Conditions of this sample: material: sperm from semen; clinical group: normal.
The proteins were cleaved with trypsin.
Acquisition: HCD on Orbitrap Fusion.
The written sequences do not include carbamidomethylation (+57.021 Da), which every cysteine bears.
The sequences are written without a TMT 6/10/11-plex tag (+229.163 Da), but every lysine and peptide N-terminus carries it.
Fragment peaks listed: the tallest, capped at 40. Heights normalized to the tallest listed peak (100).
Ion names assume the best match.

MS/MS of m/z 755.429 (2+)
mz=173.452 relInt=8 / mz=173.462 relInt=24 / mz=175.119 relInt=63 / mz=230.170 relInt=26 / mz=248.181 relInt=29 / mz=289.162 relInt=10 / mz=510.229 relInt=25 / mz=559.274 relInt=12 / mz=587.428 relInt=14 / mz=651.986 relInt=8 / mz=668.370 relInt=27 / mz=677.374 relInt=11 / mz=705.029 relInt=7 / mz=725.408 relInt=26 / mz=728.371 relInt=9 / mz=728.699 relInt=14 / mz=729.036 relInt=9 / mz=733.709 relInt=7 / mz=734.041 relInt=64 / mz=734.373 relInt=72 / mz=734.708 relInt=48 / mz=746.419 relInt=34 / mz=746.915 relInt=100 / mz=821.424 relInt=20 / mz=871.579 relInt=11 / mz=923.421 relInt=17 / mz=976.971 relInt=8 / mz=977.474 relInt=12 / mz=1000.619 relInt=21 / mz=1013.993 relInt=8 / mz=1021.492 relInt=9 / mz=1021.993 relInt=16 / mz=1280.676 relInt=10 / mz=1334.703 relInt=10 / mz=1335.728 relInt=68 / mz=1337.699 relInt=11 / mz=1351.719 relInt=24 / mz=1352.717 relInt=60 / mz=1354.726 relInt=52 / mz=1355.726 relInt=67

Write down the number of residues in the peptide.
The peptide is 9 residues long.

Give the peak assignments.
175.119 y1; 230.170 cleaved tag; 510.229 y4; 587.428 b1; 668.370 b8²⁺; 746.419 prec-H2O²⁺; 746.915 prec-NH3²⁺; 871.579 b4; 923.421 y8; 1000.619 b5; 1335.728 b8

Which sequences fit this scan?
KGLNEGYDR (confidence 0.98)